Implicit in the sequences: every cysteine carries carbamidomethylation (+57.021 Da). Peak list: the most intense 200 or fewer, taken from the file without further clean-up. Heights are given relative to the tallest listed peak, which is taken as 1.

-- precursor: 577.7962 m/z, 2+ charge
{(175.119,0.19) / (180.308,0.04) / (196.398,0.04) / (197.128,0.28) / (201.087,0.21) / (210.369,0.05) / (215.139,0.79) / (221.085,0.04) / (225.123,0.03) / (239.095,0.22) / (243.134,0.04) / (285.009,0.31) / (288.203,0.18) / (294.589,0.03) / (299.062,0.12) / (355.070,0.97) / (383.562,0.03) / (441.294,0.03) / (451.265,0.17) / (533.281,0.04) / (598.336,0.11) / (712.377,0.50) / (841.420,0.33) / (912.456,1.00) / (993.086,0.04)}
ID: EIAENFYLR
Match probability: 0.99
Monoisotopic mass: 1153.5768 Da
Precursor mass error: +0.9 ppm
Backbone bonds with an ion: 7 of 8
Protein's organism: Caenorhabditis elegans
Peak labels:
175.119 → y1
201.087 → AE internal
215.139 → a2
225.123 → b2-H2O
243.134 → b2
288.203 → y2
451.265 → y3
598.336 → y4
712.377 → y5
841.420 → y6
912.456 → y7

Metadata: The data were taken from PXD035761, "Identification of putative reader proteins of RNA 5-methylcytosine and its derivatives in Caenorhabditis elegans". The sample originates from Caenorhabditis elegans. Sample details: material: whole worm lysate, RNA bait pulldown; time: gravid adult; medium: NGM plates with E. coli HB101. Proteins were proteolysed with trypsin. Spectra were acquired on Q Exactive. Processing: isotope clusters collapsed and converted to charge 1; other peaks left as measured.